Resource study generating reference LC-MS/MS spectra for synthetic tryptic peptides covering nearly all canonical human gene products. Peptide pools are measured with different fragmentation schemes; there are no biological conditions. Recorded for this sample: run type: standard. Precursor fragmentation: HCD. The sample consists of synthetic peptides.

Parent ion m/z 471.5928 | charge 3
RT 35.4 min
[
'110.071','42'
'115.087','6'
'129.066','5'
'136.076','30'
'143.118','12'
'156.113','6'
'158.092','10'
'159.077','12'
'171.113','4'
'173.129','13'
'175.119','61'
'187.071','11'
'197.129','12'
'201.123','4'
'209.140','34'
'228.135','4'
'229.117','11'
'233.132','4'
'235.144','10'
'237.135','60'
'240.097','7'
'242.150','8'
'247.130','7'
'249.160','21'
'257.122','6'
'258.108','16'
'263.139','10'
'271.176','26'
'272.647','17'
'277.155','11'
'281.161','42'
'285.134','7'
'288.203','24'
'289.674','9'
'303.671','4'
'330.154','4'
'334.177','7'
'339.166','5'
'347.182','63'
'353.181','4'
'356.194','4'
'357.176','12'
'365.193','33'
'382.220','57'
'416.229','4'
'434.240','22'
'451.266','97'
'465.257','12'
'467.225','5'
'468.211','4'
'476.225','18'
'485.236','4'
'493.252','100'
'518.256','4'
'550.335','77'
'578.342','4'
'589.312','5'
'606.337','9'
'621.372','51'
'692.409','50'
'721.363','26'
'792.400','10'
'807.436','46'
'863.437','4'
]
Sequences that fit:
- HVQQIDAAVYLR [high, 99%]
Calculated monoisotopic mass: 1411.7572 Da; Precursor error: -0.4 ppm; Explained intensity: 83%; Backbone bonds with an ion: 10 of 11; Precursor neutral mass: 1411.757 Da; Stretches of unproven order: H1-V2
Peak identities: immonium H (110.071), immonium Y (136.076), internal AV-CO (143.118), y1-NH3 (158.092), internal DA-CO (159.077), internal AV (171.113), y1 (175.119), internal DA (187.071), internal ID-CO (201.123), a2 (209.140), internal VQ (228.135), internal ID (229.117), internal VY-CO (235.144), b2 (237.135), internal QI (242.150), b4^2+ (247.130), internal YL-CO (249.160), internal DAA (258.108), internal VY (263.139), y2-NH3 (271.176), internal YL (277.155), y2 (288.203), b5^2+ (303.671), internal AVY (334.177), b3-H2O (347.182), internal VQQ (356.194), internal QID (357.176), b3 (365.193), y3-NH3 (434.240), y3 (451.266), a4 (465.257), b4-NH3 (476.225), internal QQID (485.236), b4 (493.252), y4 (550.335), a5 (578.342), b5-NH3 (589.312), b5 (606.337), y5 (621.372), y6 (692.409), b6 (721.363), b7 (792.400), y7 (807.436), b8 (863.437)